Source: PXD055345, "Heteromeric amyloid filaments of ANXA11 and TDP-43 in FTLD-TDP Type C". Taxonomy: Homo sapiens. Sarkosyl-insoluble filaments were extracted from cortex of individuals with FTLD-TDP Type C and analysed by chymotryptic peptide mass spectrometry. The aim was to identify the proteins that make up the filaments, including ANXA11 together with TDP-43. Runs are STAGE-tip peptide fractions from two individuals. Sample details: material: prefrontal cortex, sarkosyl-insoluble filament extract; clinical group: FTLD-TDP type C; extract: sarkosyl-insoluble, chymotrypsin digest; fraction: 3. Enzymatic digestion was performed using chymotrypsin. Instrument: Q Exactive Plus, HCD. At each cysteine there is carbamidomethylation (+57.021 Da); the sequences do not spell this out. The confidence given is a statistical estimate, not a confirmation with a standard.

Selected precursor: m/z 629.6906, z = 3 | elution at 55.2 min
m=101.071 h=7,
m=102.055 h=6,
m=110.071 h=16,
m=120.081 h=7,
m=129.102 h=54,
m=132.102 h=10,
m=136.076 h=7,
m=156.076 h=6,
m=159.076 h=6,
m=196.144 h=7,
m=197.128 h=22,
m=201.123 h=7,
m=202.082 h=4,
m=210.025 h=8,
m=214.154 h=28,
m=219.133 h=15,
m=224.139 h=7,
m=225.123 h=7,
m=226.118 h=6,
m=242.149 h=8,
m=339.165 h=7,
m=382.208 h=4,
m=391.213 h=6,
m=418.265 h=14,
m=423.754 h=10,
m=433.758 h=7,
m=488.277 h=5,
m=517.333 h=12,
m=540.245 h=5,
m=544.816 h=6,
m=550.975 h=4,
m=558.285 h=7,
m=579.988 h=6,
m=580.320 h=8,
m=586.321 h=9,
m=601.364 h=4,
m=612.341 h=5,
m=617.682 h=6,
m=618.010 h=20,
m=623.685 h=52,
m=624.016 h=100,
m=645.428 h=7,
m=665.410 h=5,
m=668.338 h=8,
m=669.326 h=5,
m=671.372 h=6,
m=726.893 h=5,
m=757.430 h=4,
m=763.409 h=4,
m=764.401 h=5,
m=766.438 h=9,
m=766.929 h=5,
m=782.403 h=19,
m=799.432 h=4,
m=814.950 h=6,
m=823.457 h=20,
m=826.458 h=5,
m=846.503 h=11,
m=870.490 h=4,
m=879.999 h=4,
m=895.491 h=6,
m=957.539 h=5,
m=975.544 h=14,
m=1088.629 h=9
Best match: QLNSDKIIESNKVKASL [very strong, 99%]
Modifications: none
Molecular formula: C81H143N23O28
Error: +1.4 ppm
Explained intensity: 66%
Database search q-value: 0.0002
From protein: Alpha-methylacyl-CoA racemase (AMACR, Q9UHK6)
Protein positions: 366-382
Precursor neutral mass: 1886.050 Da
Stretches of unproven order: S4-D5, S10-N11, K14-A15
Identified fragments: 101.071 [a1]; 102.055 [immonium E]; 132.102 [y1]; 159.076 [internal AS]; 201.123 [y2-H2O]; 202.082 [internal NS]; 214.154 [a2]; 219.133 [y2]; 224.139 [b2-H2O]; 225.123 [b2-NH3]; 242.149 [b2]; 339.165 [b3-NH3]; 391.213 [b7-H2O^2+]; 418.265 [y4]; 423.754 [y8^2+]; 488.277 [y9^2+]; 517.333 [y5]; 540.245 [b5-H2O]; 544.816 [y10^2+]; 601.364 [y11^2+]; 623.685 [precursor-H2O^3+]; 624.016 [precursor-NH3^3+]; 645.428 [y6]; 665.410 [y12^2+]; 668.338 [b6-H2O]; 726.893 [b13-NH3^2+]; 757.430 [y14-H2O^2+]; 766.438 [y14^2+]; 782.403 [b7-NH3]; 799.432 [b7]; 814.950 [y15-NH3^2+]; 823.457 [y15^2+]; 826.458 [b15-NH3^2+]; 846.503 [y8]; 879.999 [y16^2+]; 895.491 [b8-NH3]; 957.539 [y9-H2O]; 975.544 [y9]; 1088.629 [y10]